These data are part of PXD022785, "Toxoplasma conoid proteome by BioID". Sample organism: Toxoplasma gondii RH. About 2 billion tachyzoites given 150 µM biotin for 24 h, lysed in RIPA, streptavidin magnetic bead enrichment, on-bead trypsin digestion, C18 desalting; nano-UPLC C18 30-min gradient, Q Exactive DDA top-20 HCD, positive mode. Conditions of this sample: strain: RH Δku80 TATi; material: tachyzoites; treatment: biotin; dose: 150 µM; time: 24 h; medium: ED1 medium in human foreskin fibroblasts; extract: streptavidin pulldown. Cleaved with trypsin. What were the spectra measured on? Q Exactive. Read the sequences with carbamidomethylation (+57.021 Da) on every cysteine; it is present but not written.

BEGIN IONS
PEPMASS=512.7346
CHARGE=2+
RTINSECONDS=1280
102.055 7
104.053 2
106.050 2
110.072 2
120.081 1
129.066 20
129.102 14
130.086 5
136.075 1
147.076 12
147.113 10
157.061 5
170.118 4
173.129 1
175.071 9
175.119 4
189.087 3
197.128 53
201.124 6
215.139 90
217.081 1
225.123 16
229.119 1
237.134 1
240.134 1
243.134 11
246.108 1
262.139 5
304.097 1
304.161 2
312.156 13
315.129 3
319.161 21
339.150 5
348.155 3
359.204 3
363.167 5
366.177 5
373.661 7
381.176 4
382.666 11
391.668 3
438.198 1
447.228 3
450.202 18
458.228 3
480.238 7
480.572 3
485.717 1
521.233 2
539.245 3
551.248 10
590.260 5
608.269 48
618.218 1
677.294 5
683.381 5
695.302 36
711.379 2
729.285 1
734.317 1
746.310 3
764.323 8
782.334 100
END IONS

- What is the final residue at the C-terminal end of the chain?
  K (lysine).

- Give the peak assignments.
  y1+ +K (147.113) | y2+ +D (262.139) | y3+ +G (319.161) | y4+ +M (450.202) | y5+ +T (551.248) | y6+ +G (608.269) | y7+ +S (695.302) | y7++ (348.155) | y8+ +S (782.334) | y8++ (391.668) | b2+ +EI (243.134) | y1-H2O+ (129.102) | y1-NH3+ (130.086) | y6-H2O+ (590.260) | y7-H2O+ (677.294) | y7-H2O++ (339.150) | y8-H2O+ (764.323) | y8-H2O++ (382.666) | b2-H2O+ (225.123) | b3-H2O+ (312.156) | a1+ (102.055) | a2+ (215.139) | int. SS-CO (147.076) | int. SS-H2O (157.061) | int. IS-CO (173.129) | int. SS (175.071) | int. IS (201.124) | int. SGT (246.108) | int. MGD (304.097) | imm(M) (104.053)

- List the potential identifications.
  EISSGTMGDK
Match probability: 99%
Alternative assignments: -

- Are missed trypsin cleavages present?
  Zero missed sites.